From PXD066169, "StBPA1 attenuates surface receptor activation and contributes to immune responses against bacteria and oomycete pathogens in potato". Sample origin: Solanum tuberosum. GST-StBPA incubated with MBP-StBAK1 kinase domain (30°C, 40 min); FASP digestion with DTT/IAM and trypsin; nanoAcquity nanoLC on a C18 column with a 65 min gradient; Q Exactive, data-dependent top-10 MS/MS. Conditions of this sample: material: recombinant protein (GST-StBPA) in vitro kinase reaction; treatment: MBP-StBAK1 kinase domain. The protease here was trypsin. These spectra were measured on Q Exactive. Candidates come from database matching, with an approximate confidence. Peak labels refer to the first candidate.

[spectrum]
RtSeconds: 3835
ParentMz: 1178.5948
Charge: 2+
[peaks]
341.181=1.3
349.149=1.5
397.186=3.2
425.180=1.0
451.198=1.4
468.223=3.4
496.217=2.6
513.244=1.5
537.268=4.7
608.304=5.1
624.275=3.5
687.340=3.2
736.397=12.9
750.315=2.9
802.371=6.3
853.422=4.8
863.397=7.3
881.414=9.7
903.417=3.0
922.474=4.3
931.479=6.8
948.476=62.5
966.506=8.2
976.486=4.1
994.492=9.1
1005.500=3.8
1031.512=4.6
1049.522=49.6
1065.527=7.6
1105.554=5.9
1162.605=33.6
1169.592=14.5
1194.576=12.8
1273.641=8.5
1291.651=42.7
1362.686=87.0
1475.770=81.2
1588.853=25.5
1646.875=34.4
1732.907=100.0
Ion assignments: int PDK (341.181) | int GGYA (349.149) | a4 (397.186) | b4 (425.180) | a5 (468.223) | b5 (496.217) | y4 (537.268) | y5 (608.304) | b6 (624.275) | int PDKAFQ (687.340) | y6 (736.397) | b8-H2O (750.315) | a9 (853.422) | b9-H2O (863.397) | b9 (881.414) | y17-NH3(2+) (922.474) | y8 (948.476) | y18(2+) (966.506) | b10-H2O (976.486) | b10 (994.492) | y9-H2O (1031.512) | y9 (1049.522) | b11 (1065.527) | y10 (1162.605) | prec-H2O(2+) (1169.592) | b12 (1194.576) | y11-H2O (1273.641) | y11 (1291.651) | y12 (1362.686) | y13 (1475.770) | y14 (1588.853) | y16 (1732.907)
Putative peptide: FGGYAQSGLLAEITPDKAFQDK
Reliability: near certain, 99%
PTMs: none | Backbone bonds with an ion: 13 of 21 | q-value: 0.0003 | Protein match: Maltose/maltodextrin-binding periplasmic protein (malE, P0AEX9) | Position in protein: 93-114 | Order taken from the database: F1-Y4, S7-G8, P15-D16, F19-K22